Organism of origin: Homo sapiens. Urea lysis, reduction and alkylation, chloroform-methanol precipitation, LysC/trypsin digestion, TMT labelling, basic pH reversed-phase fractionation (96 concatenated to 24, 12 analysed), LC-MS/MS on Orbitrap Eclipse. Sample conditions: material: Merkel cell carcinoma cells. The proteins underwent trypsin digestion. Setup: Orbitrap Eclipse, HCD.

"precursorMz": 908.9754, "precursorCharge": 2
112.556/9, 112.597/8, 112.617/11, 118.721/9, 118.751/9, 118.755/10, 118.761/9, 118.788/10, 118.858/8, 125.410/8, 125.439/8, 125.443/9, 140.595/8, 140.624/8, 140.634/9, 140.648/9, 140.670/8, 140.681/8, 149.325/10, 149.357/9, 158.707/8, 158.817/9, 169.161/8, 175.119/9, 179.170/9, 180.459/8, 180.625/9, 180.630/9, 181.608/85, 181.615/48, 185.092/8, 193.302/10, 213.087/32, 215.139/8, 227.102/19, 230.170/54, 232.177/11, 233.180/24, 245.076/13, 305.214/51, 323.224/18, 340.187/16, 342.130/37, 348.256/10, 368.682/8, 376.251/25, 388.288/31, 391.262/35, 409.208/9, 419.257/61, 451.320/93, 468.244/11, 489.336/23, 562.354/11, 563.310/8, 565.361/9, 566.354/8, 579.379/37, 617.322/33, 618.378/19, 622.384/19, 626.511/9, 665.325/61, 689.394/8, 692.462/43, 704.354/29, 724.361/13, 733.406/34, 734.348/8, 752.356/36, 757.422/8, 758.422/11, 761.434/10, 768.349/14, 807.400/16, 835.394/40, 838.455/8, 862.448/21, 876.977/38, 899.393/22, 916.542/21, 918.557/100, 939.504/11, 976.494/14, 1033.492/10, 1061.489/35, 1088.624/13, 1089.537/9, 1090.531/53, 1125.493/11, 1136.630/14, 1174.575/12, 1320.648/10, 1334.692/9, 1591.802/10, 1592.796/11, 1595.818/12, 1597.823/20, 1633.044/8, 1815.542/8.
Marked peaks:
mz,ion
451.320,y1
579.379,y2
692.462,y3
918.557,y5
419.257,b1
665.325,b3
752.356,b4
899.393,b5
1125.493,b7
562.354,y2-NH3
1088.624,y7-CH4SO
1334.692,y9-CH4SO
734.348,b4-H2O
835.394,b5-CH4SO
1061.489,b7-CH4SO
1174.575,b8-CH4SO
391.262,a1
724.361,a4
876.977,precursor-CH4SO^2+
340.187,int(PEL)
468.244,int(PELQ)
305.214,intact tag
Best match: [TMTpro]-NMDSM[Oxidation]PELQK[TMTpro]
Assignment confidence: 99%
Modified residues: a TMTpro tag on the N-terminus, oxidation on M5 and a TMTpro tag on K10
Calculated mass: 1815.9356 Da
Error: +0.4 ppm
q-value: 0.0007
Protein: Regulator of nonsense transcripts 1 (UPF1, Q92900)
Residues: 578-587